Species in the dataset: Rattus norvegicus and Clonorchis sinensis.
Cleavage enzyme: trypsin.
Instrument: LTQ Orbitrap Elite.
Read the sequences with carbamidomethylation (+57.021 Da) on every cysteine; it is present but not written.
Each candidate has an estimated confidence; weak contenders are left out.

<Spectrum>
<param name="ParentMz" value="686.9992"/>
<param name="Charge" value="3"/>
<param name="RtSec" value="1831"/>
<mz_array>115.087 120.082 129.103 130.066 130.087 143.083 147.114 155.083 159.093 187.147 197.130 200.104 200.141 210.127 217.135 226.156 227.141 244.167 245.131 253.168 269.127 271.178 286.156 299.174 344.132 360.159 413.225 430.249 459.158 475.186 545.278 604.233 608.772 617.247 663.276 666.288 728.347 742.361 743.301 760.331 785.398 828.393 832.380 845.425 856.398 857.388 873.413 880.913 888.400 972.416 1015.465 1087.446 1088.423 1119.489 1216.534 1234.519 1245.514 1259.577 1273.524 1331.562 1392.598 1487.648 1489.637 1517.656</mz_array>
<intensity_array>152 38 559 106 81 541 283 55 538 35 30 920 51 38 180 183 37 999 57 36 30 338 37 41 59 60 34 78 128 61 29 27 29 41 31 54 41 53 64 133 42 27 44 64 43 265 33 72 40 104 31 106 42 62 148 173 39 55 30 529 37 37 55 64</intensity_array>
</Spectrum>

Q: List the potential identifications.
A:
* AAGVPFDDERIPMDDWPK: very strong, 99%

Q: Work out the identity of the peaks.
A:
147.114: y1
244.167: y2
430.249: y3
545.278: y4
888.400: y7
832.380: y13^2
880.913: y14^2
143.083: b2
200.104: b3
299.174: b4
129.103: y1-H2O
130.087: y1-NH3
226.156: y2-H2O
227.141: y2-NH3
413.225: y3-NH3
115.087: a2
271.178: a4
197.130: VP internal
217.135: PF-CO internal
245.131: PF internal
286.156: ER internal
344.132: PMD internal
360.159: PFD internal
459.158: PMDD internal
475.186: PFDD internal
604.233: PFDDE internal
760.331: PFDDER internal
120.082: immonium F
159.093: immonium W

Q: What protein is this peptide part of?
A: Prostaglandin-H2 D-isomerase (CLF_113114, H2KVT7, Clonorchis sinensis), residues 26 to 43; the same sequence is also encoded elsewhere (other genes: 2).

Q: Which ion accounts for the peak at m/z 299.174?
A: m/z 299.174 corresponds to b4, i.e. the first 4 residues (AAGV), charge 1+.